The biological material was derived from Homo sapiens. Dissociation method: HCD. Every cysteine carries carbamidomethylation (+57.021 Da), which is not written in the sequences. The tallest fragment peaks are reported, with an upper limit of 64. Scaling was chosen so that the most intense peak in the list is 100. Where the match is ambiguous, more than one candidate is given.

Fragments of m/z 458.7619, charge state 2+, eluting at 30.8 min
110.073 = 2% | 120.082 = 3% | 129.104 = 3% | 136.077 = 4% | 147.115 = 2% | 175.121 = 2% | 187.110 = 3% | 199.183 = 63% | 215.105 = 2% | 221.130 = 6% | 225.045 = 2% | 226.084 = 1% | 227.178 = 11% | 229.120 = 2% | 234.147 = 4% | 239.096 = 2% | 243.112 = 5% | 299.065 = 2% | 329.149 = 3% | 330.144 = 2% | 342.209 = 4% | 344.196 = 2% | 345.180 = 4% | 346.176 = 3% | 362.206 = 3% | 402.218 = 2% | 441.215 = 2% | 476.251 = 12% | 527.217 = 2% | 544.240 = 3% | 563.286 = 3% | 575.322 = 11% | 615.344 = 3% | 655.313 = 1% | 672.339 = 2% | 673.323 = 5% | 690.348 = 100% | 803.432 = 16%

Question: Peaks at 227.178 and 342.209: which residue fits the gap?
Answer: Measured gap 115.031 versus residue mass 115.027: a match to aspartate (D).

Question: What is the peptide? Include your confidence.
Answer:
#1 LIDVNQSK | 0.99

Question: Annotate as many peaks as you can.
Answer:
| m/z | ion |
|---|---|
| 129.104 | y1-H2O |
| 147.115 | y1 |
| 187.110 | internal-DV-CO |
| 199.183 | a2 |
| 215.105 | internal-DV |
| 227.178 | b2 |
| 229.120 | internal-ID |
| 234.147 | y2 |
| 243.112 | internal-NQ |
| 329.149 | internal-DVN |
| 330.144 | internal-NQS |
| 342.209 | b3 |
| 344.196 | y3-H2O |
| 345.180 | y3-NH3 |
| 362.206 | y3 |
| 402.218 | y7²⁺ |
| 476.251 | y4 |
| 575.322 | y5 |
| 672.339 | y6-H2O |
| 673.323 | y6-NH3 |
| 690.348 | y6 |
| 803.432 | y7 |

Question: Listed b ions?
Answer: b2 and b3.